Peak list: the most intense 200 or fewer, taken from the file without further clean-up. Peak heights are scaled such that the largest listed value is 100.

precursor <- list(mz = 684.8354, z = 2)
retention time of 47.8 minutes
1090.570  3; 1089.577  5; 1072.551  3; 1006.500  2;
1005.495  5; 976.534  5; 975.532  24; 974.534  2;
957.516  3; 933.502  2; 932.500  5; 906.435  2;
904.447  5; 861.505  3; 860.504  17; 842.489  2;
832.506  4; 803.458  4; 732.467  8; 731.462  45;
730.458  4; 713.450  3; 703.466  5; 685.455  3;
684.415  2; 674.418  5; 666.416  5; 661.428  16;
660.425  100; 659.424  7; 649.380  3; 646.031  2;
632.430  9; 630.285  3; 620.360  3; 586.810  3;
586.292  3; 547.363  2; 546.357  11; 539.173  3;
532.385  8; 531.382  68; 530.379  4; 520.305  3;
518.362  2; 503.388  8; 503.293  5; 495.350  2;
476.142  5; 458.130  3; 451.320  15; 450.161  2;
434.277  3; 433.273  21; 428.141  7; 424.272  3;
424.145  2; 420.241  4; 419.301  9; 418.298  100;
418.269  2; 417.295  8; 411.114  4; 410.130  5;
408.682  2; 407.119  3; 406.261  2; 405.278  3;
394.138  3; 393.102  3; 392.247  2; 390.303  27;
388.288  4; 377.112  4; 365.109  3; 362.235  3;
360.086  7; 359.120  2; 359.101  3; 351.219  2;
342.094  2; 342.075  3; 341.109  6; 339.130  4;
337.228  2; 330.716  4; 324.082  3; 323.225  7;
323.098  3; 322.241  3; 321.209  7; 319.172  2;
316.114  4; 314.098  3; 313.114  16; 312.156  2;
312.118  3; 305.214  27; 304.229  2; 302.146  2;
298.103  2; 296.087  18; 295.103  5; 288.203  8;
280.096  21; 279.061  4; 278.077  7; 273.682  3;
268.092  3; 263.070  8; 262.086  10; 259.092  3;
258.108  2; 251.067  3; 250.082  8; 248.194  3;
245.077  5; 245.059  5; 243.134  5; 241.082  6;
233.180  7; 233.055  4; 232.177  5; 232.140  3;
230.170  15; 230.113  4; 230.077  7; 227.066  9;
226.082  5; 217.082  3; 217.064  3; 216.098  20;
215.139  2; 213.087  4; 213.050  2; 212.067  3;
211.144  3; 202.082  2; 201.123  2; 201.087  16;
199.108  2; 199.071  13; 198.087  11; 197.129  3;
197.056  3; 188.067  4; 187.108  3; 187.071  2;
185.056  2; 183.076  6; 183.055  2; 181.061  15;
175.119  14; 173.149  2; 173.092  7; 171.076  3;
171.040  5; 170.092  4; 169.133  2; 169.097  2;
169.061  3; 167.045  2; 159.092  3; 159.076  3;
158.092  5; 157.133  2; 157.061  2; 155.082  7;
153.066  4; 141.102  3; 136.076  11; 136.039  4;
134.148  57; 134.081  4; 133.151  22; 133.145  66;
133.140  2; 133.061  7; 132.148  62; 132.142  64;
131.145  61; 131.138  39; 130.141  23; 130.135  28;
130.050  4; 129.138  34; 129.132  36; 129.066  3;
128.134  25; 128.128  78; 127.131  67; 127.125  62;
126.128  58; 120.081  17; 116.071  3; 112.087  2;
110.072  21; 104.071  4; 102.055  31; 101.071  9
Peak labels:
y2+ +M[Oxidation]N	280.096
y3+ +N	394.138
b1+ +[TMTpro]-L	418.298
b2+ +I	531.382
b3+ +E	660.425
b4+ +A	731.462
b5+ +E	860.504
b6+ +D	975.532
b7+ +N	1089.577
y2-CH4SO+	216.098
y2-H2O+	262.086
y2-NH3+	263.070
y3-NH3+	377.112
b4-H2O+	713.450
b5-H2O+	842.489
b6-H2O+	957.516
b7-NH3+	1072.551
a1+	390.303
a2+	503.388
a3+	632.430
a4+	703.466
a5+	832.506
EA-CO internal	173.092
EA-H2O internal	183.076
EA internal	201.087
DN-CO internal	202.082
IE-CO internal	215.139
ED-CO internal	217.082
ED-H2O internal	227.066
DN internal	230.077
IE internal	243.134
ED internal	245.077
AED-H2O internal	298.103
AED internal	316.114
EDN-H2O internal	341.109
EDN internal	359.120
imm. E	102.055
intact tag	305.214
tag reporter	126.128
tag reporter	127.125
tag reporter	127.131
tag reporter	128.128
tag reporter	128.134
tag reporter	129.132
tag reporter	129.138
tag reporter	130.135
tag reporter	130.141
tag reporter	131.138
tag reporter	131.145
tag reporter	132.142
tag reporter	132.148
tag reporter	133.140
tag reporter	133.145
tag reporter	133.151
tag reporter	134.148
b1+ 13C	419.301
b2+ 13C	532.385
b3+ 13C	661.428
b4+ 13C	732.467
b5+ 13C	861.505
b6+ 13C	976.534
Likeliest peptide: [TMTpro]-LIEAEDNM[Oxidation]N
P(correct): 99%
PTMs: a TMTpro tag on the N-terminus and oxidation on M8
Theoretical neutral mass: 1367.6563 Da
Precursor mass error: -0.1 ppm
Bond coverage: 7 of 8
Protein match: Small nuclear ribonucleoprotein Sm D3 (SNRPD3, P62318)
Location: 32-40
Measured neutral mass: 1367.656 Da
Specificity: one end was not made by the enzyme

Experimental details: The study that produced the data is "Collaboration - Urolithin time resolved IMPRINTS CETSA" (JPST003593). Sample organism: Homo sapiens. Sample conditions: strain: HEK293; material: cells; fraction: 2. Proteolysis: trypsin. MS2 spectra: HCD, acquired on Q Exactive.